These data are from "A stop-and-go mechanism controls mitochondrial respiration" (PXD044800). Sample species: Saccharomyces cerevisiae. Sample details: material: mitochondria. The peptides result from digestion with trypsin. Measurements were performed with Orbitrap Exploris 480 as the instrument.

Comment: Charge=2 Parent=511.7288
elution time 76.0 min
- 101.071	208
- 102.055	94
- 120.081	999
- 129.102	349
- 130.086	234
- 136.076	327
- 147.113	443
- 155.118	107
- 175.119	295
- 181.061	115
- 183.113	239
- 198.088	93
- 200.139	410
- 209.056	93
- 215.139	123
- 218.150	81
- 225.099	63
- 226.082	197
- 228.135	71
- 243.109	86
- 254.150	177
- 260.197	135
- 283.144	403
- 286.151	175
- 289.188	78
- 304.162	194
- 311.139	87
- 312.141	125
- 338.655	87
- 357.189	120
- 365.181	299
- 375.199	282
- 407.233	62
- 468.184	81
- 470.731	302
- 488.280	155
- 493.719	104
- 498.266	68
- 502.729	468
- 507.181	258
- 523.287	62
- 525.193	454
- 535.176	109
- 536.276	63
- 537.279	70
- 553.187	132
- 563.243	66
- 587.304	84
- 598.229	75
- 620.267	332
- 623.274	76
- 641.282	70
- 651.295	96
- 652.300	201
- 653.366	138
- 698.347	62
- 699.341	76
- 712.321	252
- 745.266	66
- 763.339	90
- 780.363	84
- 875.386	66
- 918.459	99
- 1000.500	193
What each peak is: 175.119 = y(1) +R | 304.162 = y(2) +E | 375.199 = y(3) +A | 488.280 = y(4) +L | 641.282 = y(5) +E[+23.9581] | 712.321 = y(6) +A | 875.386 = y(7) +Y | 311.139 = b(2) +FY | 535.176 = b(4) +AE[+23.9581] | 286.151 = y(2)-H2O | 357.189 = y(3)-H2O | 623.274 = y(5)-H2O | 312.141 = y(5)-H2O^2 | 283.144 = a(2) | 507.181 = a(4) | 502.729 = prec-H2O^2 | 102.055 = Imm-E | 120.081 = Imm-F | 136.076 = Imm-Y
Best candidate: FYAELAER plus an aluminium ion in place of three protons (+23.958 Da), site not determined, 90%
Source protein: Cytochrome c oxidase subunit 9, mitochondrial (COX9, P07255)
Organism: Saccharomyces cerevisiae